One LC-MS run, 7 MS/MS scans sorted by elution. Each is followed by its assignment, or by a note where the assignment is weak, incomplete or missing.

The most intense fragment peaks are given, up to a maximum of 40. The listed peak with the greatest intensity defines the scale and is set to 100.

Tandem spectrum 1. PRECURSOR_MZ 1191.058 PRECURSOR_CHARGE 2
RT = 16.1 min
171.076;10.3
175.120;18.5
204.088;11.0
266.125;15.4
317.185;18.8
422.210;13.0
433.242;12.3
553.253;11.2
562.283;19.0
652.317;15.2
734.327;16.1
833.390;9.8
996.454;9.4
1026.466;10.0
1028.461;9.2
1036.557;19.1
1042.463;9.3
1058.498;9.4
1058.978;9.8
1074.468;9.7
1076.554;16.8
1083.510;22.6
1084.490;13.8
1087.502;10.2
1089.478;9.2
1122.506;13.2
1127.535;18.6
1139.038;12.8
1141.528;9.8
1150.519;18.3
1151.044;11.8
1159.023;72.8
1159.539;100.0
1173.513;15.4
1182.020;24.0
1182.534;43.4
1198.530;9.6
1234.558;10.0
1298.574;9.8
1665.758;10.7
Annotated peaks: {"433.24": "y4", "562.28": "y5", "734.33": "y7", "833.39": "y8", "996.45": "y9", "1083.51": "y10", "1198.53": "y11", "1058.50": "y20++", "1122.51": "y21++", "266.13": "b2", "422.21": "b4", "553.25": "b5", "652.32": "b6", "1298.57": "b12", "1074.47": "b20++", "1665.76": "y16-CH4SO", "1182.02": "precursor-H2O++", "1182.53": "precursor-NH3++"}
Possible sequences:
- HQGVMVGM[Oxidation]GQK[Methyl]DSYVGDEAQSK, 80%
- HQGVMVGM[Oxidation]GQKD[Methyl]SYVGDEAQSK, 5%
- none of these, 15%

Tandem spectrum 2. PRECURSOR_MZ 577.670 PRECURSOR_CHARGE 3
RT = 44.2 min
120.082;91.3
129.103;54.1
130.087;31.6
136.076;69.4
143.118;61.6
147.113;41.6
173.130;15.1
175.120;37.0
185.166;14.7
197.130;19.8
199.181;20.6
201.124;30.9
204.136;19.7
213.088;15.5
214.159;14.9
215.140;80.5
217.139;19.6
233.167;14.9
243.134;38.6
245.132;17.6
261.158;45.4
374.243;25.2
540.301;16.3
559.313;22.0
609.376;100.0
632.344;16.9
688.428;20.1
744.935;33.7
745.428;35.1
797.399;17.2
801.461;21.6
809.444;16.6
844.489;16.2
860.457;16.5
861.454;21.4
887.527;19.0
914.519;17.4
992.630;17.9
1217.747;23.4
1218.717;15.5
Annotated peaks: {"147.11": "y1", "204.14": "y2", "261.16": "y3", "374.24": "y4", "992.63": "y9", "1217.75": "y11", "609.38": "y11++", "744.94": "y14++", "243.13": "b2", "129.10": "y1-H2O", "130.09": "y1-NH3", "215.14": "a2"}
Possible sequences:
- IEDGVPQH[Carbamidomethyl]LVLVLGGK, 70%
- none of these, 30%

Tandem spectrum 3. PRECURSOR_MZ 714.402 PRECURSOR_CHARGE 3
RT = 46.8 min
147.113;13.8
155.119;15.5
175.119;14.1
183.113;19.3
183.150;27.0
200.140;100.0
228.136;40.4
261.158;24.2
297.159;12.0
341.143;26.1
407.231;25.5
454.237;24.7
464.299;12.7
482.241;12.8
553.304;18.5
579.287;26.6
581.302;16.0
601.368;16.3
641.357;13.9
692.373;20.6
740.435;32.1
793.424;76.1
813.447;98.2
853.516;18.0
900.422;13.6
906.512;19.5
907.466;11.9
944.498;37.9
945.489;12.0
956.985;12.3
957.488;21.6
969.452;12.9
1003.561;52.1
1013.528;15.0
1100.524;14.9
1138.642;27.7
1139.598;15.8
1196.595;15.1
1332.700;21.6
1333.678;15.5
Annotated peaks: {"175.12": "y1", "579.29": "y4", "692.37": "y5", "793.42": "y6", "906.51": "y7", "1003.56": "y8", "641.36": "b6", "740.44": "b7", "853.52": "b8", "1138.64": "b11"}
Possible sequences:
- AE[Methyl]NGK[Methyl]LVINGNPITIFQER, 85%
- none of these, 15%
Modifications: methylation on E2 and methylation on K5
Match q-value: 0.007
Protein's organism: Homo sapiens
Order taken from the database: A1-L6, N9-N11, F16-E18

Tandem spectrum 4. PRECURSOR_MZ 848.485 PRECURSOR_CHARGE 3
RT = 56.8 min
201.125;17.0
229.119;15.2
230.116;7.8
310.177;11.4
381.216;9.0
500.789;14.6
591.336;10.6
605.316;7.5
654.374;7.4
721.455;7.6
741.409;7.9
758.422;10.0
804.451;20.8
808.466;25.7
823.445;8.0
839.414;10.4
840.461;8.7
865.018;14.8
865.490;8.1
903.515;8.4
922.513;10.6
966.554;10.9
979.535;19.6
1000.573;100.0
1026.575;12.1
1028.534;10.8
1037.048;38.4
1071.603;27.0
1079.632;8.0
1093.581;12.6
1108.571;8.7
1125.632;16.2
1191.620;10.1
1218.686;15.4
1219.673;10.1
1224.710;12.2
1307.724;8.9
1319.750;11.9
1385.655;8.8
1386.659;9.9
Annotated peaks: {"591.34": "y5", "804.45": "y7", "903.52": "y8", "1000.57": "y9", "500.79": "y9++", "1071.60": "y10", "1218.69": "y11", "229.12": "b2", "1026.58": "b10", "1125.63": "b11", "1224.71": "b12", "1307.72": "b13-H2O", "654.37": "b13-H2O++", "201.13": "a2"}
Possible sequences:
- VETGVLK[Methyl]PGMVVTFAPVNVTTE[Methyl]VK, 30%
- VETGVLK[Methyl]PGMVVTFAPVNVTTEVK[Methyl], 5%
- none of these, 65%

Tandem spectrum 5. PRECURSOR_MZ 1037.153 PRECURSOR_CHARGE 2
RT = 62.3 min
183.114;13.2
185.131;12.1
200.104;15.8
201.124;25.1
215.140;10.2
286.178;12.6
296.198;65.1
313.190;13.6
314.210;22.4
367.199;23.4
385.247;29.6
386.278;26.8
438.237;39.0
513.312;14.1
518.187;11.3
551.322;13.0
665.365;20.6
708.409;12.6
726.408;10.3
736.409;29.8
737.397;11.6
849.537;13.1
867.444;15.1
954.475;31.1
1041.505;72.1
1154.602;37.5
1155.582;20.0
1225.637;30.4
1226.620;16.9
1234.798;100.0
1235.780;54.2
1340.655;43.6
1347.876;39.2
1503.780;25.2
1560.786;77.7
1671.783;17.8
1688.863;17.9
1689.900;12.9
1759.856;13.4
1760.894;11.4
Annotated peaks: {"386.28": "y3", "1234.80": "y11", "1347.88": "y12", "201.12": "b2", "314.21": "b3", "385.25": "b4", "513.31": "b5", "726.41": "b8", "183.11": "b2-H2O", "296.20": "b3-H2O", "708.41": "b8-H2O", "286.18": "internal TIA", "313.19": "internal IAQ"}
Possible sequences:
- VTIAQGGVLPNIQAVLLPK[Methyl]K, 35%
- none of these, 65%

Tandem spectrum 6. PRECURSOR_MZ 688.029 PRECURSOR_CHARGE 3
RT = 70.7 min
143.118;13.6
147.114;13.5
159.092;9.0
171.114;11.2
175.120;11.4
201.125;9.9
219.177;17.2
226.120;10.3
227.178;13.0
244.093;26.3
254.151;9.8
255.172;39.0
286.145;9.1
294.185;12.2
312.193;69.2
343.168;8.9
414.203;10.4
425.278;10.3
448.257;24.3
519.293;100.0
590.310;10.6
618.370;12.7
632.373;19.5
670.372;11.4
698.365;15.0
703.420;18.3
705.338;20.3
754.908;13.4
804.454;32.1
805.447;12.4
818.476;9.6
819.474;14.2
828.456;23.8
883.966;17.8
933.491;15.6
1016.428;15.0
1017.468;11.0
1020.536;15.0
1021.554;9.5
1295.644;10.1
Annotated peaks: {"147.11": "y1", "294.19": "y2", "519.29": "y5", "632.37": "y6", "703.42": "y7", "804.45": "y8", "933.49": "y9", "1020.54": "y10", "1295.64": "y13", "255.17": "b2", "312.19": "b3", "425.28": "b4", "227.18": "a2", "143.12": "internal IG-CO", "171.11": "internal IG", "226.12": "internal PGA", "244.09": "internal DQ", "414.20": "internal GLDQ"}
Possible sequences:
- [Formyl]-IIGLDQVAGM[Oxidation]SETALPGAFK, 85%
- none of these, 15%
Modifications: formylation on the N-terminus and oxidation on M10
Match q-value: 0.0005
Protein's organism: Homo sapiens
Order taken from the database: I1-I2, D5-V7, A8-M10, P16-A18

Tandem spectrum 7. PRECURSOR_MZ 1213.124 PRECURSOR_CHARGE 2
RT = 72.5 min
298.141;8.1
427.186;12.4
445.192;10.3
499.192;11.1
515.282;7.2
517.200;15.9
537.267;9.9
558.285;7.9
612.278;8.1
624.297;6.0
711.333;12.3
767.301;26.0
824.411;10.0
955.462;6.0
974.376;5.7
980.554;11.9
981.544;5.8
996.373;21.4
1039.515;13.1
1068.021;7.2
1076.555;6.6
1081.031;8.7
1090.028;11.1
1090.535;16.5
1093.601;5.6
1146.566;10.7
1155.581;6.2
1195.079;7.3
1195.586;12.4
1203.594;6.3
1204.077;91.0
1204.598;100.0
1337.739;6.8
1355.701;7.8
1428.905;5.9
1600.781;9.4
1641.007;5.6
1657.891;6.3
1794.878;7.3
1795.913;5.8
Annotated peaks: {"1355.70": "y12", "1155.58": "y21++", "445.19": "b4", "558.29": "b5", "298.14": "b3-H2O", "427.19": "b4-H2O", "711.33": "b7-H2O", "1204.60": "precursor-NH3++"}
Possible sequences:
- [Formyl]-SVTELNGDIITNTM[Oxidation]TLGDIVFK, 35%
- none of these, 65%

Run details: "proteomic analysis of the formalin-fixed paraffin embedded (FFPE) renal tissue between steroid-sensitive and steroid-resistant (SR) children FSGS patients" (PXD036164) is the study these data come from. The sample was obtained from Homo sapiens. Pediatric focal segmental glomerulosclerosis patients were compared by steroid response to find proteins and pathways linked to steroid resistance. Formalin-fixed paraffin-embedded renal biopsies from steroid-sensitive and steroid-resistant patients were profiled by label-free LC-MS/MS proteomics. Sample details: material: kidney biopsy, formalin-fixed paraffin-embedded; clinical group: focal segmental glomerulosclerosis (children). Protease: trypsin. For these measurements the instrument was Q Exactive HF and fragmentation was done by HCD.